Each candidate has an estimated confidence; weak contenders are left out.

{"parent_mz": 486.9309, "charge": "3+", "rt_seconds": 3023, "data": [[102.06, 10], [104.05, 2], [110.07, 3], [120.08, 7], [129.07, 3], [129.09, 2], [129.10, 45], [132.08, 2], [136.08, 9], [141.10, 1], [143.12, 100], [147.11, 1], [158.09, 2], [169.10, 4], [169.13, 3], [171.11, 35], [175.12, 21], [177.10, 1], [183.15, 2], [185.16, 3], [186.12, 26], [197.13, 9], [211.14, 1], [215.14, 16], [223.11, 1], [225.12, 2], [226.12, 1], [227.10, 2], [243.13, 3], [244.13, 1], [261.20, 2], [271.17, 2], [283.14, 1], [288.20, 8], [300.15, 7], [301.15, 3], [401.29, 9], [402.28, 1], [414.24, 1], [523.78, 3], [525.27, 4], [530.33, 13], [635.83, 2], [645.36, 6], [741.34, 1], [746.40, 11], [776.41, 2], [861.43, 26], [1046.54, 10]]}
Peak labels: {"y(1) +R": 175.12, "y(2) +I": 288.20, "y(3) +L": 401.29, "y(4) +E": 530.33, "y(5) +D": 645.36, "y(6) +T": 746.40, "y(7) +D": 861.43, "y(9) +GK": 1046.54, "y(9)^2+": 523.78, "b(2) +GL": 171.11, "b(3) +E": 300.15, "y(1)-NH3": 158.09, "y(2)-NH3": 271.17, "y(11)-H2O^2+": 635.83, "a(2)": 143.12, "int. GK": 186.12, "int. LE-CO": 215.14, "int. LE-H2O": 225.12, "int. LE": 243.13, "int. KD": 244.13, "int. GKD": 301.15, "int. IGKD": 414.24, "imm. E": 102.06}
Suggested sequence: GLEIGKDTDELIR, 99%
Precursor error: -1.2 ppm; Bonds covered: 10 of 12; Residues the ladder does not order: G1-L2, G5-K6

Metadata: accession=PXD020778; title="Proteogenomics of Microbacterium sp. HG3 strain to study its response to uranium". Species of origin: Microbacterium sp. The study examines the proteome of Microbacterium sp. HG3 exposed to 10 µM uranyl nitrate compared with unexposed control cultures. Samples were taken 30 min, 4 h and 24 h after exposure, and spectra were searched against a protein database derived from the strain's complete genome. Proteins were separated by SDS-PAGE, gel bands were excised and digested with trypsin, and peptides were analysed by nanoLC-MS/MS with a 180-min gradient on a Q Exactive HF. Sample details: strain: HG3. Protease used: trypsin. Measurements were performed with Q Exactive HF as the instrument.